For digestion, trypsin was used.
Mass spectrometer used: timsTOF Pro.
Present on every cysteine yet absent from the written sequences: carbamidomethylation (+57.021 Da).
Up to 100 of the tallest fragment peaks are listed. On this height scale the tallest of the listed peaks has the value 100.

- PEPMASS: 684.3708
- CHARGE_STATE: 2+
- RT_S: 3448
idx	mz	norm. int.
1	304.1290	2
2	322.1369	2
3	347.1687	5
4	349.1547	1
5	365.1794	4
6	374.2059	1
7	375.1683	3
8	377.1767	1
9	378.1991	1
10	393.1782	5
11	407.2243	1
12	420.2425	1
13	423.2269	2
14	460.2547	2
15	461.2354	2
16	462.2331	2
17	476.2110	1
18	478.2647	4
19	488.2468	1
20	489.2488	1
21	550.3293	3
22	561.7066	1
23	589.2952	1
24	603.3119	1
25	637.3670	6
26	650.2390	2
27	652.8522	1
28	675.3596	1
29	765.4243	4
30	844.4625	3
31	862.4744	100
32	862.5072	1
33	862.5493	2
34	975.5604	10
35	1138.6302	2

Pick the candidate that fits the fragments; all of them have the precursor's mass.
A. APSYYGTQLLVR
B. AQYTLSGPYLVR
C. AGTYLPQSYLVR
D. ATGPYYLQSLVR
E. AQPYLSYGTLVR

The peptide is AGTYLPQSYLVR (C). Looking at matched b and y ions, we get 0 for A, 1 for B, 8 for C, 1 for D and 0 for E.

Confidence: 0.99
Assigned peaks:
* 304.1290 = int(GTY-H2O)
* 322.1369 = int(GTY)
* 365.1794 = a4
* 374.2059 = y6-H2O++
* 375.1683 = b4-H2O
* 378.1991 = int(TYL)
* 393.1782 = b4
* 423.2269 = y7-NH3++
* 476.2110 = int(PQSY)
* 488.2468 = b5-H2O
* 550.3293 = y4
* 589.2952 = int(PQSYL)
* 603.3119 = b6
* 637.3670 = y5
* 675.3596 = p-H2O++
* 765.4243 = y6
* 844.4625 = y7-H2O
* 862.4744 = y7
* 975.5604 = y8
* 1138.6302 = y9